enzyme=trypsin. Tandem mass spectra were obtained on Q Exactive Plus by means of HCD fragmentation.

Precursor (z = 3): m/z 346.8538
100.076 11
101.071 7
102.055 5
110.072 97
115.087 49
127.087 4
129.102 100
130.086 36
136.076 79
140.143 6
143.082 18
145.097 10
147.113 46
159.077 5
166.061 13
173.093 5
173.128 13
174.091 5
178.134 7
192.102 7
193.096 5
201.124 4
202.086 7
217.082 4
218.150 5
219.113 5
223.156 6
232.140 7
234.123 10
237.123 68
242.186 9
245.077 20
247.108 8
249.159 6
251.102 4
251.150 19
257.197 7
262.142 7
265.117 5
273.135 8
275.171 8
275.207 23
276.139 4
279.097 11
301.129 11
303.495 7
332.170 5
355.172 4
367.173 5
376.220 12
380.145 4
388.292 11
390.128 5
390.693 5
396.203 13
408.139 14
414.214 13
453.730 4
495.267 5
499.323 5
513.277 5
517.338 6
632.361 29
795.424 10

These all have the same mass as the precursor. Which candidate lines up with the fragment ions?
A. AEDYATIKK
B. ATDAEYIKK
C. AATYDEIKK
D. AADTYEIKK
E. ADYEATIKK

Answer C: AATYDEIKK. Matched ions (b and y): 3 for A, 5 for B, 7 for C, 5 for D and 3 for E.

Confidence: 0.99
Interpreted peaks: y1-H2O at 129.102, Imm-Y at 136.076, a2 at 115.087, y1 at 147.113, y1-NH3 at 130.086, y5 at 632.361, y2 at 275.207, b2 at 143.082, internal YDE at 408.139, y3 at 388.292, y6 at 795.424, y2-H2O at 257.197, y4 at 517.338, Imm-E at 102.055, internal YDE-H2O at 390.128, y4-H2O at 499.323, internal TYD at 380.145